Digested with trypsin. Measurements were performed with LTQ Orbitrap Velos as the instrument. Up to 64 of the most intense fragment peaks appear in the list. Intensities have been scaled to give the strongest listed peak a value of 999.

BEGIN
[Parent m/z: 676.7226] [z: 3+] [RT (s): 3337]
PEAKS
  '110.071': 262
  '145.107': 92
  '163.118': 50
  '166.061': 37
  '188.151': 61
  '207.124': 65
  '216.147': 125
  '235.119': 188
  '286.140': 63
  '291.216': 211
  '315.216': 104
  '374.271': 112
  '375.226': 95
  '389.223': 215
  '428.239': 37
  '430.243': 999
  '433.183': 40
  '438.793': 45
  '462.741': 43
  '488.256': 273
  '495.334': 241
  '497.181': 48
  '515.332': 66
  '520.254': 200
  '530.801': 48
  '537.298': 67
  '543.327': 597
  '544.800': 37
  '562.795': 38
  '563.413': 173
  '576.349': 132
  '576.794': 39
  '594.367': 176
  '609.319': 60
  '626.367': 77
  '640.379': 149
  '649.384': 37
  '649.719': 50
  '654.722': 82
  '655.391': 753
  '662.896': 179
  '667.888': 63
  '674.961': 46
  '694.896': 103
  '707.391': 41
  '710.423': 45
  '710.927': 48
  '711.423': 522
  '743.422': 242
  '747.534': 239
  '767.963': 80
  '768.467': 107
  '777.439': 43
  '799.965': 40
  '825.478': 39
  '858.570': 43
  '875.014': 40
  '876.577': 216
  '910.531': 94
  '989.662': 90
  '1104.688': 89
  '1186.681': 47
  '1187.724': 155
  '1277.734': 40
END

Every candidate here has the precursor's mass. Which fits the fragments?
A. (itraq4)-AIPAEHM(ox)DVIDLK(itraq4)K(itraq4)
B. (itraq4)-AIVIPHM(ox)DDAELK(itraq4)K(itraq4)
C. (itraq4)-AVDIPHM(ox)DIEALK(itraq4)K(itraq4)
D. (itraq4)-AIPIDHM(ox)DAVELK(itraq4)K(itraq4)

Option: C; peptide: (itraq4)-AVDIPHM(ox)DIEALK(itraq4)K(itraq4).

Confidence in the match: almost certain, 99%
Ion assignments: immonium H 110.071, cleaved tag 145.107, a1 188.151, internal PH-CO 207.124, b1 216.147, internal PH 235.119, y1 291.216, b2 315.216, y4 2+ 374.271, b6 2+ 389.223, b3 430.243, y5 2+ 438.793, b7 2+ 462.741, y6 2+ 495.334, internal PHM(ox)D 497.181, a4 515.332, b8 2+ 520.254, b4 543.327, y2 563.413, b9 2+ 576.794, y8-CH4SO 2+ 594.367, y8 2+ 626.367, b5 640.379, precursor-CH4SO 3+ 655.391, y9-CH4SO 2+ 662.896, y9 2+ 694.896, y10-CH4SO 2+ 711.423, y10 2+ 743.422, y4 747.534, y11-CH4SO 2+ 767.963, y11-CH4SO 2+ M+1 768.467, b6 777.439, y11 2+ 799.965, y5-H2O 858.570, y5 876.577, y6 989.662, y7 1104.688, y8-CH4SO 1187.724